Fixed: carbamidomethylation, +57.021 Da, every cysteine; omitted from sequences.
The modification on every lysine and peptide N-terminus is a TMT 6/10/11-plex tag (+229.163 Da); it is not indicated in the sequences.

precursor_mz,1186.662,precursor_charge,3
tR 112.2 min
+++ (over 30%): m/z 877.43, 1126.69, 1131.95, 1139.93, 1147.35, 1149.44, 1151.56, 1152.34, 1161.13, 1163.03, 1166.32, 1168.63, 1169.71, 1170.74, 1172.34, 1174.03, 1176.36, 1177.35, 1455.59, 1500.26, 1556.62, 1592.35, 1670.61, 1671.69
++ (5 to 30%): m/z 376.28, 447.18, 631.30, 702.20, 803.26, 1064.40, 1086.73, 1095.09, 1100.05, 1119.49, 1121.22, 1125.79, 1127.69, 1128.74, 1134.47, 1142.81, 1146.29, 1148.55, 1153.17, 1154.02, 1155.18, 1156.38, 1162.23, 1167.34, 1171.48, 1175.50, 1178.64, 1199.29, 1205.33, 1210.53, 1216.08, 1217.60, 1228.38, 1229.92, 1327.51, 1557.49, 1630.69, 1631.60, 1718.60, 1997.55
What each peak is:
376.28 → y1 +K
447.18 → y2 +A
631.30 → y4 +AL
1217.60 → y10
1199.29 → y21^2+
1327.51 → y24^2+ +GSI
1630.69 → b14
1064.40 → b19^2+
1171.48 → b21^2+ +TL
1500.26 → b28^2+
1556.62 → b29^2+ +L
1592.35 → b30^2+ +A
1128.74 → y9-18
1455.59 → b27-18^2+
1631.60 → b14 isotope
Suggested sequence: LSNVSSSGSINLLESPQLATLAEDVTAALAK (fairly high)
Theoretical neutral mass: 3556.9606 Da
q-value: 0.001
Taxon: Mus musculus
Neutral mass: 3556.964 Da
Residues whose order the peaks leave open: L1-S7, G8-I10, N11-E14, S15-A19, T20-L21, A22-A27

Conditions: Origin (species): Mus musculus. The enzyme used for digestion was trypsin. Ions fragmented via CID. Fragment masses are of low resolution, good to about 0.5 m/z.